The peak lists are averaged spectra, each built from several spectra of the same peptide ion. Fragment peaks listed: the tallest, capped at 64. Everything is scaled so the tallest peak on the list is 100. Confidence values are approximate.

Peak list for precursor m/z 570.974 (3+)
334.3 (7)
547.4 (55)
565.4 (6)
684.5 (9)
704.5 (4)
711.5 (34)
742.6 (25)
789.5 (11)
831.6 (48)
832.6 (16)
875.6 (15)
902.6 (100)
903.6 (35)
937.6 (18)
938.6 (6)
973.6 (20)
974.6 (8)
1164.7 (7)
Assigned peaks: [(547.4, "y5"), (937.6, "y9"), (831.6, "b7"), (902.6, "b8"), (1164.7, "b10"), (973.6, "a9"), (565.4, "p-H2O+++"), (832.6, "b7 13C"), (903.6, "b8 13C"), (938.6, "y9 13C")]
Possible identities:
#1 FVREELGAVYLTGEK (prob. 0.90)
Chemical formula: C78H123N19O24
Matched intensity: 73%

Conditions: Organism: Zea mays. Ions fragmented via HCD. The fragment scans are low resolution (about ±0.5 m/z).